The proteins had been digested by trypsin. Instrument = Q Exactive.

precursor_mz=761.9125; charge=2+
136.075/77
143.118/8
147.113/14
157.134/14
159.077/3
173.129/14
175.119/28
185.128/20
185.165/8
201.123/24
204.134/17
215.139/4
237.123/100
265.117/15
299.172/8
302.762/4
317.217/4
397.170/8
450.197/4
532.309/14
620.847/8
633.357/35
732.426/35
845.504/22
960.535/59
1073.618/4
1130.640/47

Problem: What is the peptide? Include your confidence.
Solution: TYQGIDIVTSQIGK - very strong

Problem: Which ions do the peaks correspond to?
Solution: 136.075 is Y immonium | 147.113 is y1 | 173.129 is internal-VT-CO | 201.123 is internal-VT | 204.134 is y2 | 237.123 is a2 | 265.117 is b2 | 299.172 is internal-QGI | 317.217 is y3 | 450.197 is b4 | 532.309 is y5 | 620.847 is y12-H2O 2+ | 633.357 is y6 | 732.426 is y7 | 845.504 is y8 | 960.535 is y9 | 1073.618 is y10 | 1130.640 is y11

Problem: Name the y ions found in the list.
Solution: y1, y2, y3, y5, y6, y7, y8, y9, y10 and y11.

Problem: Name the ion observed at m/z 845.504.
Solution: Peak at m/z 845.504, assigned y8: the last 8 residues (IVTSQIGK), charge 1+.

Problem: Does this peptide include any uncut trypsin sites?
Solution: Missed cleavages: none.

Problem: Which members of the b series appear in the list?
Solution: b2 and b4.